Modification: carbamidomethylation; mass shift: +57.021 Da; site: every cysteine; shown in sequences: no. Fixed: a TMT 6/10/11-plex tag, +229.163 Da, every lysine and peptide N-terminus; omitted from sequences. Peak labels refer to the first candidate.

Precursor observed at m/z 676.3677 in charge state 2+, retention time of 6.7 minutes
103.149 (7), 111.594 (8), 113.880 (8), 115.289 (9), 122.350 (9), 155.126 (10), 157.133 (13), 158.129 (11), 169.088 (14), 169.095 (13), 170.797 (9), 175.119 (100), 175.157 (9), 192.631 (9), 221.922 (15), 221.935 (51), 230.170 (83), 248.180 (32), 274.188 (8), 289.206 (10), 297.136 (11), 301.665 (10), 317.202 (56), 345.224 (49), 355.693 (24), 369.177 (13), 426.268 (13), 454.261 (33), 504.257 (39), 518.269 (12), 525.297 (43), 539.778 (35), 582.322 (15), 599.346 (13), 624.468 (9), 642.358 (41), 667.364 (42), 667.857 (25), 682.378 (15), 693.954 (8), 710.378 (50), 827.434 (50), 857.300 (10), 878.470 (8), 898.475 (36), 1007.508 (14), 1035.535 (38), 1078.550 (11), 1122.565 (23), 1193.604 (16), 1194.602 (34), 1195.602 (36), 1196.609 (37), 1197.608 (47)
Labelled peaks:
175.119: y1
274.188: y2
345.224: y3
642.358: y6
827.434: y8
898.475: y9
1035.535: y10
518.269: y10^2
317.202: b1
454.261: b2
525.297: b3
582.322: b4
710.378: b5
355.693: b5^2
878.470: b7
1007.508: b8
504.257: b8^2
1078.550: b9
539.778: b9^2
289.206: a1
426.268: a2
667.364: prec-H2O^2
667.857: prec-NH3^2
169.095: internal-PA
369.177: internal-PAEA
230.170: cleaved tag
Rank 1: SHAGQPAEAVR
Match confidence: secure
PTMs: only the fixed ones; Molecular formula: C54[13C]4H95N18[15N]O18; Calculated mass: 1350.7207 Da; Error: +0.1 ppm; Bonds covered: 9 of 10

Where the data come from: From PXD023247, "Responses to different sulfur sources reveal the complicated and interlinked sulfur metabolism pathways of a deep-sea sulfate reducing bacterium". Material from Oceanidesulfovibrio marinus was analysed. Sample conditions: run type: fraction series; strain: CS1; material: cells. enzyme=trypsin. Acquired on Q Exactive Plus with HCD.